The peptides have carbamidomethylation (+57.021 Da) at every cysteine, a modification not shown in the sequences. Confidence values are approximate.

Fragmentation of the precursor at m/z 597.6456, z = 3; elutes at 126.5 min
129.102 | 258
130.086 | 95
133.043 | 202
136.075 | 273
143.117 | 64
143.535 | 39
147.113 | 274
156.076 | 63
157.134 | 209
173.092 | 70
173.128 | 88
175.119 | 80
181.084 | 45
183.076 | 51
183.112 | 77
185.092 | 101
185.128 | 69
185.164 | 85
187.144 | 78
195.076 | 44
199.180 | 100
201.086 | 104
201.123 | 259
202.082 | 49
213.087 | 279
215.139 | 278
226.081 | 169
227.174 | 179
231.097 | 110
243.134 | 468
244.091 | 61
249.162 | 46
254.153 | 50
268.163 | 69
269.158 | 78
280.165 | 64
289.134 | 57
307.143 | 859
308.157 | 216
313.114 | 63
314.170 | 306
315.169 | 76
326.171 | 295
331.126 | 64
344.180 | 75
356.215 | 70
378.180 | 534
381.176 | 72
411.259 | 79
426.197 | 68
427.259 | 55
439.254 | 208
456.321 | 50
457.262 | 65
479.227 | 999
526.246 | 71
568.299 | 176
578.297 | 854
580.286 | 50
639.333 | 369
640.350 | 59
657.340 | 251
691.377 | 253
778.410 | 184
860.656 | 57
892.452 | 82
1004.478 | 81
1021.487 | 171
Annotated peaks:
| m/z | ion |
|---|---|
| 147.11 | y1 |
| 307.14 | y2 |
| 378.18 | y3 |
| 479.23 | y4 |
| 578.30 | y5 |
| 691.38 | y6 |
| 778.41 | y7 |
| 892.45 | y8 |
| 1021.49 | y9 |
| 231.10 | b2 |
| 344.18 | b3 |
| 457.26 | b4 |
| 657.34 | b6 |
| 129.10 | y1-H2O |
| 130.09 | y1-NH3 |
| 289.13 | y2-H2O |
| 1004.48 | y9-NH3 |
| 213.09 | b2-H2O |
| 326.17 | b3-H2O |
| 439.25 | b4-H2O |
| 568.30 | b5-H2O |
| 639.33 | b6-H2O |
| 157.13 | int(AI-CO) |
| 173.09 | int(TA) |
| 173.13 | int(SL-CO) |
| 183.08 | int(EA-H2O) |
| 183.11 | int(SL-H2O) |
| 185.13 | int(AI) |
| 187.14 | int(TL-CO) |
| 199.18 | int(LL-CO) |
| 201.09 | int(EA) |
| 201.12 | int(SL) |
| 202.08 | int(NS) |
| 215.14 | int(TL) |
| 226.08 | int(EN-H2O) |
| 227.17 | int(LL) |
| 243.13 | int(LE) |
| 244.09 | int(EN) |
| 313.11 | int(ENS-H2O) |
| 314.17 | int(LEA) |
| 331.13 | int(ENS) |
| 356.22 | int(LLE) |
| 133.04 | immonium C(cam) |
Shortlist:
  ETLLEAIENSLVTACK (99%)
Mods: only the fixed ones; Chemical formula: C76H131N19O28S; Intensity explained: 83%; Neutral mass: 1789.915 Da; Residues the ladder does not order: E1-T2, E5-A6

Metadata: Recorded for this sample: organism: human gut metagenome; material: feces. The protease here was trypsin. The peptides were measured on Q Exactive HF.